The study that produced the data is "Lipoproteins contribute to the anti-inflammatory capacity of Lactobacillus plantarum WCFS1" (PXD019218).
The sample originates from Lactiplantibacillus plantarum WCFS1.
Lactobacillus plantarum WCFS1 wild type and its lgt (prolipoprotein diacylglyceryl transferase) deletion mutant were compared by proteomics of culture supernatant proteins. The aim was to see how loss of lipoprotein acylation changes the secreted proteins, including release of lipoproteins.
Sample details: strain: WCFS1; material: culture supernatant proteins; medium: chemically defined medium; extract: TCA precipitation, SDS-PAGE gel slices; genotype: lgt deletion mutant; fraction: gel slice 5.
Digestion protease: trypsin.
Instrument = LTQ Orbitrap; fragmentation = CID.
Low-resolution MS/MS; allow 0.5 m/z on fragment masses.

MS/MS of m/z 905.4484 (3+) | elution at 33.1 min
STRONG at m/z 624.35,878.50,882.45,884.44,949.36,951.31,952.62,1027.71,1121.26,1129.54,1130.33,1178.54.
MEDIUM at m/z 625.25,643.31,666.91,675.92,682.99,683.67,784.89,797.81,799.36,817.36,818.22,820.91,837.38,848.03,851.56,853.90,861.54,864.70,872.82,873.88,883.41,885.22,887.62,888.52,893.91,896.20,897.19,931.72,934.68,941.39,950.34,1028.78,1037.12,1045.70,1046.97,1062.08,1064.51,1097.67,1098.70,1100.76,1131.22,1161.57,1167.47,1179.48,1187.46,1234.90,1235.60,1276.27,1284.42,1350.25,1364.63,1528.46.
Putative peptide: VGDGQGM(+15.99)GVNQQYWNINNVQLHVK
Estimated probability: 0.99
Mods: oxidation on M7 | Calculated mass: 2713.3031 Da | Intensity explained: 40% | Cleavages seen: 12 of 23 | Protein's organism: Lactiplantibacillus plantarum | Order not shown by the fragments: V1-Q5, G6-M7, G8-V9, N10-Q12, N18-V19, Q20-H22
Peak identities:
ion	m/z
y5	624.35
y5 isotope	625.25
b13^2+	675.92
y11^2+	682.99
y7	837.38
b16^2+	882.45
y15^2+	949.36
y8	951.31
y17^2+	1027.71
y9	1064.51
y19^2+	1129.54
y10-NH3	1161.57
y10	1178.54
y10 isotope	1179.48
b12	1187.46
b22^2+	1234.90
b23^2+	1284.42
y11	1364.63